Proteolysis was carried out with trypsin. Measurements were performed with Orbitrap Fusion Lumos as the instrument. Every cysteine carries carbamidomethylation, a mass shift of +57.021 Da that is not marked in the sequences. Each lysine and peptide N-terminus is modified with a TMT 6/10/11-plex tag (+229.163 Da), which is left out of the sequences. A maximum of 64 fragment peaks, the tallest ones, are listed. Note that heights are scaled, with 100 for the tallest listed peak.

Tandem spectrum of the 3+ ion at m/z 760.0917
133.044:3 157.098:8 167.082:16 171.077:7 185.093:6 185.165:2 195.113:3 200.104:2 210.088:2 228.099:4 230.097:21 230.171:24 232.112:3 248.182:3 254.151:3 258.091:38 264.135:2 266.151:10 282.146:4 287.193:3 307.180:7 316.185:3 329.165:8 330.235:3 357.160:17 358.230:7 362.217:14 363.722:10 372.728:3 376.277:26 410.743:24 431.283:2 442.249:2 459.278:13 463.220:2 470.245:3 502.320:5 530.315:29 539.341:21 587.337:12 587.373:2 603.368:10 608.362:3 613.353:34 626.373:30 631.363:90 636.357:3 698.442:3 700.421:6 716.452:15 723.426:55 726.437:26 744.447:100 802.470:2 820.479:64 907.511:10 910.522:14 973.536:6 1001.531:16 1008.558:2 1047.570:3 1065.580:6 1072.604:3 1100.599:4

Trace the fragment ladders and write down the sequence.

The precursor is at m/z 760.0917, its charge is 3+, and its neutral mass is 2277.253 Da.

The y-ion series, read from the C-terminus, with a start of 19.018 (water plus a proton):
y1 376.277: +357.259 = K(+229.16)
y2 539.341: +163.064 = Y
y3 626.373: +87.032 = S
y4 723.426: +97.053 = P
y5 820.479: +97.053 = P
y6 907.511: +87.032 = S
y7 1008.558: +101.047 = T
y8 1065.580: +57.022 = G
The last y ion falls 1212.68 short of MH+, which corresponds to unidentified residues

Starting from a proton (1.007), the b series reads from the N-terminus:
b1 287.193: +286.186 = G with the terminal +229.16
b2 358.230: +71.037 = A
b3 459.278: +101.048 = T
b4 530.315: +71.037 = A
b5 631.363: +101.048 = T
b6 744.447: +113.084 = L/I
b8 1001.531: +257.084 = a gap, perhaps C(+57.02) + P, or E + Q
b9 1100.599: +99.068 = V

Across the two ladders, b 1100.599 to the complement of y 1065.580: 113.09 = L/I

Sequence with mass gaps: GATATL(257.084 Da)VLGTSPPSYK. Each L may be isoleucine.

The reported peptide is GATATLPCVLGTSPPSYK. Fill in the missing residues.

257.084 Da is PC[+57.0215], whose residues add up to 257.083.
Its calculated mass is 2277.244 Da, and the precursor gives 2277.253.

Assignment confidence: 99%
Fragment matches:
C(cam) immonium	133.044
internal SP-CO	157.098
internal SP-H2O	167.082
internal SP	185.093
internal PP	195.113
internal PC-CO	230.097
whole tag	230.171
internal PC	258.091
internal SPP-H2O	264.135
internal SPP	282.146
b1	287.193
a2	330.235
internal PCV	357.160
b2	358.230
y4²⁺	362.217
y1	376.277
y5²⁺	410.743
a3	431.283
b3	459.278
internal LPCV	470.245
a4	502.320
b4	530.315
y2	539.341
a5	603.368
y3-H2O	608.362
b5-H2O	613.353
y3	626.373
b5	631.363
a6	716.452
y4	723.426
b6-H2O	726.437
b6	744.447
y5-H2O	802.470
y5	820.479
y6	907.511
a8	973.536
b8	1001.531
y7	1008.558
y8-H2O	1047.570
y8	1065.580
a9	1072.604
b9	1100.599